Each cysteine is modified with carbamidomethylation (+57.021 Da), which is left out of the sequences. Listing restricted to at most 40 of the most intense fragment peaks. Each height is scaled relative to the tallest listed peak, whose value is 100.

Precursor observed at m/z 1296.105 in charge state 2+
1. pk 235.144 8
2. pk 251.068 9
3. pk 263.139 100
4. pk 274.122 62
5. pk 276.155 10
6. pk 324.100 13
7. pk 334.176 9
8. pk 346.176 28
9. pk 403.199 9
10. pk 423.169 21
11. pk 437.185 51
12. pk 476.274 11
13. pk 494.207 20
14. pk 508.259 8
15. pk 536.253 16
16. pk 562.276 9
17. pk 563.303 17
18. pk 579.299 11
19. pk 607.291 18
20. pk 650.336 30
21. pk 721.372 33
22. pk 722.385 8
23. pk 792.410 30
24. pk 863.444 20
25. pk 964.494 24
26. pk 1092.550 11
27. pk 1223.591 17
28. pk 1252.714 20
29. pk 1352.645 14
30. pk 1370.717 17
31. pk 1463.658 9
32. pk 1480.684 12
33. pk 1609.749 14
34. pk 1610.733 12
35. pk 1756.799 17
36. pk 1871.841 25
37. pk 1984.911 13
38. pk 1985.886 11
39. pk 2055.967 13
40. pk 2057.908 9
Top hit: LCYVALDFEQEMQTAAASSSLEK
Assignment confidence: high
Elemental formula: C111H175N27O40S2 | Intensity explained: 83% | Bonds covered: 19 of 22 | Observed mass: 2590.195 Da
Ion assignments: 235.144: internal YV-CO, 263.139: internal YV, 274.122: b2, 276.155: y2, 324.100: internal CY, 334.176: internal YVA, 423.169: internal CYV, 437.185: b3, 476.274: y4, 494.207: internal CYVA, 508.259: a4, 536.253: b4, 563.303: y5, 579.299: a5, 607.291: b5, 650.336: y6, 721.372: y7, 792.410: y8, 863.444: y9, 964.494: y10, 1092.550: y11, 1223.591: y12, 1352.645: y13, 1463.658: y14-NH3, 1480.684: y14, 1609.749: y15, 1756.799: y16, 1871.841: y17, 1984.911: y18, 2055.967: y19

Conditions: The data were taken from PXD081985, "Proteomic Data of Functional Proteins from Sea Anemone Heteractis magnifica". Recorded for this sample: organism: Heteractis magnifica; material: tentacle tissue. The peptides result from digestion with trypsin. Acquisition: HCD on Q Exactive.